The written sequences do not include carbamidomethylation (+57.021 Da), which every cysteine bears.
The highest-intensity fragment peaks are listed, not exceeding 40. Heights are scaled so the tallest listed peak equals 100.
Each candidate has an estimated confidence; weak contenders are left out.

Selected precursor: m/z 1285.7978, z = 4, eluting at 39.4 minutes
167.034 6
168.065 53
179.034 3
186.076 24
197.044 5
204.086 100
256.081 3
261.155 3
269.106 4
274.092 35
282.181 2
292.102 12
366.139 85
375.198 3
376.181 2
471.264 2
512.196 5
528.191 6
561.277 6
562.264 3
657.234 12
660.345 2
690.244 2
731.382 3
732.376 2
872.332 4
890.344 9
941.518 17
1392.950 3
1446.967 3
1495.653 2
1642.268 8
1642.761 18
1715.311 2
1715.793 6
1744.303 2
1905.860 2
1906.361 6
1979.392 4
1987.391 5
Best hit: MHYDQSQPPYYN[Glycan:HexNAc4Hex5Fuc1NeuAc1]VTAMNVPIAVWNGGK - 90%
PTMs: an N-glycan of composition HexNAc4Hex5Fuc1NeuAc1 on N12; Molecular formula: C218H331N41O97S2; Bonds covered: 8 of 26; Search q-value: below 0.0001; Order not fixed by the main ion series: M1-H2, Y3-Q7, P8-V18, P19-I20, G25-K27
Fragment matches: 168.065 -> HexNAc-2H2O, 186.076 -> HexNAc-H2O, 204.086 -> HexNAc, 261.155 -> y3, 269.106 -> b2, 274.092 -> NeuAc-H2O, 282.181 -> int PIA, 292.102 -> NeuAc, 366.139 -> HexHexNAc, 375.198 -> y4, 471.264 -> y9++, 512.196 -> HexHexNAcFuc, 528.191 -> Hex2HexNAc, 561.277 -> y5, 657.234 -> HexHexNAcNeuAc, 660.345 -> y6, 731.382 -> y7, 872.332 -> b7-H2O, 890.344 -> b7, 941.518 -> y9, 1642.268 -> Y1++, 1642.761 -> Y1++ iso1, 1905.860 -> Y4++, 1906.361 -> Y4++ iso1

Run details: Digest: trypsin. How were the ions fragmented? By HCD.